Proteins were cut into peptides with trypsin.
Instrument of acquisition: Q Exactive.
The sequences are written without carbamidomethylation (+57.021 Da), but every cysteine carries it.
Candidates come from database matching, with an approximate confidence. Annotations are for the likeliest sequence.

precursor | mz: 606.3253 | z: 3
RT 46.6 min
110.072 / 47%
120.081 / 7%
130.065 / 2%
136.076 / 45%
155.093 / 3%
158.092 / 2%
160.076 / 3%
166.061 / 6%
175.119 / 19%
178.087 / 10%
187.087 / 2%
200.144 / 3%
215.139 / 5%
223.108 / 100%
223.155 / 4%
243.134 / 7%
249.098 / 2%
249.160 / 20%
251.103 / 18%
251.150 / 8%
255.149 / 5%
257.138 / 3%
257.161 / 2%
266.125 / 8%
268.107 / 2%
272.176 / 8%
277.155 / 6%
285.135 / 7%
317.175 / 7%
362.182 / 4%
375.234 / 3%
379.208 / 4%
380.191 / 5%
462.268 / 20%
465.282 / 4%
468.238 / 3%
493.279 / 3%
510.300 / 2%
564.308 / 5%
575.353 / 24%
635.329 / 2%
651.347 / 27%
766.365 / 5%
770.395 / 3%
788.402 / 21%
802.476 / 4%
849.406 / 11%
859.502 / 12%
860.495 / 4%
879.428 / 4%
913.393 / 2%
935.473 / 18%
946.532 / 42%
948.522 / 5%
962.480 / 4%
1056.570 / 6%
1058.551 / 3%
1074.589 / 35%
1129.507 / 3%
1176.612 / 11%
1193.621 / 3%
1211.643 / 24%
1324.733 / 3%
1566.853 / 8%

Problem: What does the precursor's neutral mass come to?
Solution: 1815.954 Da, the result of (m/z minus 1.00728) times 3.

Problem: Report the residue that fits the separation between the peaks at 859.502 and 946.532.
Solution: Spacing 87.030 -> serine (S), residue mass 87.032.

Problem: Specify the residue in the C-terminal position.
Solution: Arginine, written R.

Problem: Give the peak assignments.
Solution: 175.119 -> y1, 375.234 -> y3, 462.268 -> y4, 575.353 -> y5, 802.476 -> y8, 859.502 -> y9, 946.532 -> y10, 1074.589 -> y11, 1211.643 -> y12, 1324.733 -> y13, 1566.853 -> y15, 251.103 -> b2, 158.092 -> y1-NH3, 257.161 -> y2-NH3, 1056.570 -> y11-H2O, 1193.621 -> y12-H2O, 223.108 -> a2, 215.139 -> internal IE-CO, 223.155 -> internal IH-CO, 243.134 -> internal IE, 249.160 -> internal YI-CO, 251.150 -> internal IH, 266.125 -> internal HQ, 277.155 -> internal YI, 362.182 -> internal EIH-H2O, 379.208 -> internal IHQ, 380.191 -> internal EIH, 493.279 -> internal IEIH, 110.072 -> imm(H), 136.076 -> imm(Y)

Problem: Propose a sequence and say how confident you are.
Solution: SYIEIHQSGGGILSTVR (99%)